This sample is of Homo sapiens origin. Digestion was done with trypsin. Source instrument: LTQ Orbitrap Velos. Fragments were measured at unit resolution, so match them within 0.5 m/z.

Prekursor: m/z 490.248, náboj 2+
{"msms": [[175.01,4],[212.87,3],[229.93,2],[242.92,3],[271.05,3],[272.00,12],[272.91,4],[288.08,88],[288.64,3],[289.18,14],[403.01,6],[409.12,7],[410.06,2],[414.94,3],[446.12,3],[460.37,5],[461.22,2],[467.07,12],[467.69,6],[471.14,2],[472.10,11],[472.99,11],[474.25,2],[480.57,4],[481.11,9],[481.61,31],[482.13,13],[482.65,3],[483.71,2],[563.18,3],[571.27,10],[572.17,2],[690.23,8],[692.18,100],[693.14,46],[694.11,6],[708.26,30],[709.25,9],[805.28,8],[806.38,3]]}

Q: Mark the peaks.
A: 175.01 (y1) | 271.05 (y2-NH3) | 272.00 (b3-H2O) | 288.08 (y2) | 481.61 (p-H2O++) | 482.13 (p-NH3++) | 563.18 (a6) | 571.27 (y5-H2O) | 690.23 (y6) | 692.18 (b7) | 693.14 (b7 13C) | 805.28 (b8) | 806.38 (b8 13C)

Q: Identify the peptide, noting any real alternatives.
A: MGTTEATLR
Confidence in the match: high, 90%

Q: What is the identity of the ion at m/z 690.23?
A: That's y6 at m/z 690.23, in other words the last 6 residues (TEATLR), charge 1+.

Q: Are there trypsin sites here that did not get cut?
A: None.

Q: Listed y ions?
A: y1, y2 and y6.

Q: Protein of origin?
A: Caytaxin (ATCAY, Q86WG3), residues 1 to 9.